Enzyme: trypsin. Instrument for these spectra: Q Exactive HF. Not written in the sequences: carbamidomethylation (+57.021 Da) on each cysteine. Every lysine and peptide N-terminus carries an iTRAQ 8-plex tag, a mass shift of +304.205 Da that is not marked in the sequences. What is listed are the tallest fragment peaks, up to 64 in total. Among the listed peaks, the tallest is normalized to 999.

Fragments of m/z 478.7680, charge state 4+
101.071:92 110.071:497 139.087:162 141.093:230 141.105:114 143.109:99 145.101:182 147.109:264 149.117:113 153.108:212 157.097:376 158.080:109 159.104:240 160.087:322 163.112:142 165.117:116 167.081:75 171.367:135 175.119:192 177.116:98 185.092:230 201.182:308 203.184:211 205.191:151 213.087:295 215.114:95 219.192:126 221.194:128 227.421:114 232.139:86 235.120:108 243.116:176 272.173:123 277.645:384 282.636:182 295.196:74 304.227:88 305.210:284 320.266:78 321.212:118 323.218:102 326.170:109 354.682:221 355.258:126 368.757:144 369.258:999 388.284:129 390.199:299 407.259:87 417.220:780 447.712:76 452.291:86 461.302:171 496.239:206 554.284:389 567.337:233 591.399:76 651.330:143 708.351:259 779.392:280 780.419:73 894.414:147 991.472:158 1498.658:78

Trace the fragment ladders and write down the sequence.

For precursor m/z 478.7680 and charge 4+: neutral mass 1911.043 Da.

From a start of water plus a proton (19.018), the y ions read from the C-terminal end:
y1 175.119: +156.101 = R
y2 232.139: +57.020 = G
y4 417.220: +185.081 = possibly A + N, or G + Q (order not shown)
y5 554.284: +137.064 = H
y6 651.330: +97.046 = P
y7 708.351: +57.021 = G
y8 779.392: +71.041 = A
y9 894.414: +115.022 = D
y10 991.472: +97.058 = P
Delta mass, final y ion to intact peptide (MH+): 920.58 = an unassigned stretch

Combined: [920.58 Da]PDAGPH[185.081 Da]GR. These steps give only the mass of each gap.

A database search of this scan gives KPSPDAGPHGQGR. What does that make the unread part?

920.58 = (+304.21)-K(+304.21)PS (calculated 920.590)
185.081 = GQ (calculated 185.080)
Peptide mass: 1911.054 Da (calculated).

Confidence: 0.99
Fragment assignments: {"175.119": "y1", "232.139": "y2", "417.220": "y4", "554.284": "y5", "277.645": "y5^2", "651.330": "y6", "326.170": "y6^2", "708.351": "y7", "354.682": "y7^2", "779.392": "y8", "390.199": "y8^2", "894.414": "y9", "447.712": "y9^2", "991.472": "y10", "496.239": "y10^2", "369.258": "b1^2", "461.302": "b3^2", "567.337": "b5^2", "215.114": "y2-NH3", "452.291": "b3-H2O^2", "157.097": "PS-CO internal", "167.081": "PS-H2O internal", "185.092": "PS internal", "213.087": "PD internal", "235.120": "PH internal", "101.071": "imm(Q)", "110.071": "imm(H)"}